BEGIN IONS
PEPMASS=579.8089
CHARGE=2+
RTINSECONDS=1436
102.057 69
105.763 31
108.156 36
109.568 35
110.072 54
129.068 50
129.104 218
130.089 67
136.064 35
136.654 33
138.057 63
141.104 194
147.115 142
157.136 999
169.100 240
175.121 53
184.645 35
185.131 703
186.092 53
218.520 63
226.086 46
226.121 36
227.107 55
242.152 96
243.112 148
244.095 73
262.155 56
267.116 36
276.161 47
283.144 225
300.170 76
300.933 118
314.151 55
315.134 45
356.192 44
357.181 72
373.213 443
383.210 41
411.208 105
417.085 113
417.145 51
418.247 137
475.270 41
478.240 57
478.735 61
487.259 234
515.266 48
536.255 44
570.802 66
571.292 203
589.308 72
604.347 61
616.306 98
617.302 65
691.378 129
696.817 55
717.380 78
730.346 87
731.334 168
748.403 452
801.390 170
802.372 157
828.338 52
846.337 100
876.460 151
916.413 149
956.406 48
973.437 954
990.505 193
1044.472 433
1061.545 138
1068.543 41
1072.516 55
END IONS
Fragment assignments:
mz,ion
748.403,y8
169.100,b2
283.144,b3
571.292,precursor-17^2
141.104,a2
990.505,y10
876.460,y9
1061.545,y11
418.247,y4
691.378,y7
411.208,b4
570.802,precursor-18^2
604.347,y6
262.155,y2
314.151,internal ANQ
175.121,y1
383.210,a4
Peptide call: PANQGSSVGVSR (prob. 0.90)
Modified residues: none | Mass error: +21.0 ppm | Explained intensity: 25% | Backbone bonds with an ion: 9 of 11 | Protein's organism: Carnobacterium maltaromaticum | Order not shown by the fragments: S7-V8, G9-V10

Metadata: Recorded for this sample: material: bacterial cells; medium: meat simulation medium; time: exponential growth phase. The digest was prepared with trypsin. Instrument: Q Exactive HF-X, HCD.